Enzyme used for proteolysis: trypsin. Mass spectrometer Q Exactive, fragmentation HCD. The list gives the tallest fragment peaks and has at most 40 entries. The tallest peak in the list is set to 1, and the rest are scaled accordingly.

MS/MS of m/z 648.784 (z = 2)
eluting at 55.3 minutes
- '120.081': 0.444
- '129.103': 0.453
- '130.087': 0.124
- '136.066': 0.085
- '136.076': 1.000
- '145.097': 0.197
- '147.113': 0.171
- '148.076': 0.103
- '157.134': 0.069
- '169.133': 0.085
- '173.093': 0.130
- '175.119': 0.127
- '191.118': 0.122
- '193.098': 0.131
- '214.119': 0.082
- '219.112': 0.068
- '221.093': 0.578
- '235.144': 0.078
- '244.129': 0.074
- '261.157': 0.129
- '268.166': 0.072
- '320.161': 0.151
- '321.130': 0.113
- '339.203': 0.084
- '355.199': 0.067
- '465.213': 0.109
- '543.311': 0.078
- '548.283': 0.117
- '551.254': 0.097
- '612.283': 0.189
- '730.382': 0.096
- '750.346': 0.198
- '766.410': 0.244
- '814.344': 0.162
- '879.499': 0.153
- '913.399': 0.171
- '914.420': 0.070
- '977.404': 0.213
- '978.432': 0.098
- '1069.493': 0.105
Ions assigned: 136.076: immonium Y | 221.093: b2 | 129.103: y1-H2O | 120.081: immonium F | 977.404: y8 | 750.346: y7-CH4SO | 612.283: y5 | 147.113: y1 | 814.344: y7 | 320.161: b3 | 193.098: a2 | 261.157: y2 | 130.087: y1-NH3 | 548.283: y5-CH4SO | 465.213: y4 | 1069.493: y10-CH4SO | 244.129: y2-NH3
Possible peptides:
1) YGVYSDFGM(+15.99)NK (prob. 99%)
Cleavages seen: 7 of 10
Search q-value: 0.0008
Order taken from the database: Y1-G2, S5-D6, G8-M9